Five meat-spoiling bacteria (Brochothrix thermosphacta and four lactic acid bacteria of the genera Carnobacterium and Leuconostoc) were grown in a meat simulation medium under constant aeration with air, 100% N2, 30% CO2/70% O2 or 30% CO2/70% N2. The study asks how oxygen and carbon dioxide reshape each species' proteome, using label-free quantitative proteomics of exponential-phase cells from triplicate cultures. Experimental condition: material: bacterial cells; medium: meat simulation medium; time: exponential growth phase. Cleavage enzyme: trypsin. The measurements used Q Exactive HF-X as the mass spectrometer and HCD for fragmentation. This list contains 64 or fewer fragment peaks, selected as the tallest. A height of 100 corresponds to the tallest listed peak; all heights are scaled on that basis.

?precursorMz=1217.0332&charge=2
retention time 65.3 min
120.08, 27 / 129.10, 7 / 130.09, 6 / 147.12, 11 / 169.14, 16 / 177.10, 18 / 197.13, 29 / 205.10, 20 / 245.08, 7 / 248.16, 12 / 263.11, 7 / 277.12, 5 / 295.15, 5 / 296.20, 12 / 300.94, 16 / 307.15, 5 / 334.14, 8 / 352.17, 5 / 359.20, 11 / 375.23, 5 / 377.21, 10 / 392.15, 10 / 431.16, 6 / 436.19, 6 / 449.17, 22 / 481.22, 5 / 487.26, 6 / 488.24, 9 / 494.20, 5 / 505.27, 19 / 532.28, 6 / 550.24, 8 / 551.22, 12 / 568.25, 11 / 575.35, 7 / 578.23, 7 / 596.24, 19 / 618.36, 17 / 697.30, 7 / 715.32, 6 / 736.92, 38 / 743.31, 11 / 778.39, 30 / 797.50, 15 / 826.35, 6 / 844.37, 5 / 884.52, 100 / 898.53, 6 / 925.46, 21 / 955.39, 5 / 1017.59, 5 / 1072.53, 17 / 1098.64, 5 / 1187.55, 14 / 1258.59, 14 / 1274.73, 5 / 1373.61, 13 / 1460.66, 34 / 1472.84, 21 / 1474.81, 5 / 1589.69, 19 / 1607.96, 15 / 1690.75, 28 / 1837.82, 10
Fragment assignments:
  147.12 y1+
  248.16 y2+
  377.21 y3+
  505.27 y4+
  618.36 y5+
  778.39 y6+
  925.46 y7+
  1072.53 y8+
  1187.55 y9+
  1258.59 y10+
  1373.61 y11+
  1460.66 y12+
  1589.69 y13+
  1690.75 y14+
  1837.82 y15+
  205.10 b2+
  334.14 b3+
  449.17 b4+
  596.24 b5+
  743.31 b6+
  844.37 b7+
  129.10 y1-H2O+
  130.09 y1-NH3+
  359.20 y3-H2O+
  487.26 y4-H2O+
  488.24 y4-NH3+
  431.16 b4-H2O+
  578.23 b5-H2O+
  826.35 b7-H2O+
  955.39 b8-H2O+
  177.10 a2+
  568.25 a5+
  715.32 a6+
  245.08 int(ED)
  263.11 int(DF)
  277.12 int(FE)
  295.15 int(FF)
  392.15 int(FED)
  481.22 int(ADFF)
  120.08 imm F
Top hit: GFEDFFTESDADFFC[+57.0215]LQETK - 0.99
Monoisotopic mass: 2432.0155 Da
Error: +14.9 ppm
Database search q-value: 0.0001
Taxon: Brochothrix thermosphacta
Order taken from the database: G1-F2